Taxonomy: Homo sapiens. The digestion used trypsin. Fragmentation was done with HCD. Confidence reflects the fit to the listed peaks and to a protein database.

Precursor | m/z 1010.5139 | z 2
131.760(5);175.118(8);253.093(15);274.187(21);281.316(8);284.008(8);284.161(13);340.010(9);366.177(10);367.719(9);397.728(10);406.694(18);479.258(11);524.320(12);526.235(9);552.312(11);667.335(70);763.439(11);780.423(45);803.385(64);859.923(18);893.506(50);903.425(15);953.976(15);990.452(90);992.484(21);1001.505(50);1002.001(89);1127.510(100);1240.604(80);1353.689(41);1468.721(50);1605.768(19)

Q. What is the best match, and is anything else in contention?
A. ISTIHDILHSQGNNSEVR - 0.99

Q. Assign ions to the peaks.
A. 175.12 y1 | 253.09 internal HD | 274.19 y2 | 284.16 b3-H2O | 366.18 internal IHD | 479.26 internal IHDI | 524.32 a5 | 552.31 b5 | 667.34 b6 | 780.42 b7 | 803.39 y14²⁺ | 859.92 y15²⁺ | 893.51 b8 | 903.43 y8 | 953.98 y17²⁺ | 990.45 y9 | 1001.51 parent-H2O²⁺ | 1002.00 parent-NH3²⁺ | 1127.51 y10 | 1240.60 y11 | 1353.69 y12 | 1468.72 y13 | 1605.77 y14

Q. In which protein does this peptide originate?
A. Centrosomal protein POC5 (POC5, Q8NA72), residues 64 to 81.

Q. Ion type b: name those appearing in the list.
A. b5, b6, b7 and b8.

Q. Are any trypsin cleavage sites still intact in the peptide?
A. Missed cleavages: none.

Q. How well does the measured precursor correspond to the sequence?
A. The expected m/z is 1010.5140, making the error -0.1 ppm.